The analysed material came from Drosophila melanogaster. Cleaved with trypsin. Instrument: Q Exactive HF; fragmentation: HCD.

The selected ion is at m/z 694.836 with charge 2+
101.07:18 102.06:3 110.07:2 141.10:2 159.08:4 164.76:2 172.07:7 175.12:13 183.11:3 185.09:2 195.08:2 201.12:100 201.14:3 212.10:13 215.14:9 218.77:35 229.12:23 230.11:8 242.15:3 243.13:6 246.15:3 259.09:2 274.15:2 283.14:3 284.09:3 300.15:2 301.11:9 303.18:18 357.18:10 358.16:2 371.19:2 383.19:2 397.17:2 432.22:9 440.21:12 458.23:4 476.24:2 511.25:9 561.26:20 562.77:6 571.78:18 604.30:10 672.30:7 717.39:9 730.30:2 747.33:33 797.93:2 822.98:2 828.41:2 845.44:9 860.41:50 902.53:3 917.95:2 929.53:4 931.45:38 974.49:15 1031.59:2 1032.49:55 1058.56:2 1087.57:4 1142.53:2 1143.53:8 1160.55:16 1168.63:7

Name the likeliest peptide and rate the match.
DIQTALE(cam)EEQR
Conf.: probable, 90%

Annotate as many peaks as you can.
ion	m/z
imm. Q	101.07
imm. E	102.06
y1	175.12
a2	201.12
internal-QT-18	212.10
b2	229.12
internal-QT	230.11
internal-IQ	242.15
internal-EE	259.09
internal-LE(cam)	300.15
y2	303.18
b3	357.18
internal-ALE(cam)	371.19
y3	432.22
b4-18	440.21
b4	458.23
b5-18	511.25
y4	561.26
y9-18(2+)	571.78
y5-17	730.30
y5	747.33
b7	828.41
y6	860.41
y7	931.45
y8	1032.49
y9-18	1142.53
y9-17	1143.53
y9	1160.55